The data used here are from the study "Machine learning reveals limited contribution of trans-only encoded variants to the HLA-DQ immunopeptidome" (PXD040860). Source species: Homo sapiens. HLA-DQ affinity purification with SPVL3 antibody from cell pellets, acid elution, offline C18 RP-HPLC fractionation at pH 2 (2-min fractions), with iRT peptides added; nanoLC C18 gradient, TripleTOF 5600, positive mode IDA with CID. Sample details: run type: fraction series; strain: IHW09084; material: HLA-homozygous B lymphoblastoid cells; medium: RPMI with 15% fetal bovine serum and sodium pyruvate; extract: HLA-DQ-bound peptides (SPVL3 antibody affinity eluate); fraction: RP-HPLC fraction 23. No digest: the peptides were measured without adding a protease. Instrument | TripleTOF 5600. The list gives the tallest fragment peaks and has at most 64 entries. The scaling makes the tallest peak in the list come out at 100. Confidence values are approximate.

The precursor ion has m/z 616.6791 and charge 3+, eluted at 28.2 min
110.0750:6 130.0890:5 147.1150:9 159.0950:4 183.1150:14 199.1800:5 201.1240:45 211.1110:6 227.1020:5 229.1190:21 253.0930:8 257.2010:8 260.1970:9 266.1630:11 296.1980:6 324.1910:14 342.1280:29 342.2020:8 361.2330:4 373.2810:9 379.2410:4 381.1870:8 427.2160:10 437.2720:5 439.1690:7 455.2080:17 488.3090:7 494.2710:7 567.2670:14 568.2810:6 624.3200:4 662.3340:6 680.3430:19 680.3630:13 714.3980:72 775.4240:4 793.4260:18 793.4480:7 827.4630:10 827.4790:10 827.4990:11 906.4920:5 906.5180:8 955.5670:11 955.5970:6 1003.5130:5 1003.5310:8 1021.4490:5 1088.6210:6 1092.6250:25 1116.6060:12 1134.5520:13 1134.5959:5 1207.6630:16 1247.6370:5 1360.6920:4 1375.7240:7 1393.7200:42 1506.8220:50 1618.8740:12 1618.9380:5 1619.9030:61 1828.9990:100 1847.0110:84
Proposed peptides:
#1 EVILWDHKIPEDILK (0.99)
Chemical formula: C87H138N20O24
Intensity explained: 55%
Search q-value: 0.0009
From protein: Golgi-resident adenosine 3',5'-bisphosphate 3'-phosphatase (BPNT2, Q9NX62)
Position in protein: 142-156
Protein's organism: Homo sapiens
Precursor neutral mass: 1847.015 Da
Labelled peaks:
- 147.1150: y1
- 201.1240: a2
- 211.1110: b2-H2O
- 227.1020: int PE
- 229.1190: b2
- 253.0930: int DH
- 260.1970: y2
- 266.1630: int HK
- 324.1910: b3-H2O
- 342.1280: int PED
- 342.2020: b3
- 373.2810: y3
- 379.2410: int HKI
- 381.1870: int DHK
- 437.2720: b4-H2O
- 439.1690: int WDH
- 488.3090: y4
- 494.2710: int DHKI
- 567.2670: int WDHK
- 714.3980: y6
- 827.4790: y7
- 955.5970: y8
- 1003.5310: b8-H2O
- 1092.6250: y9
- 1116.6060: b9-H2O
- 1207.6630: y10
- 1375.7240: y11-H2O
- 1393.7200: y11
- 1506.8220: y12
- 1619.9030: y13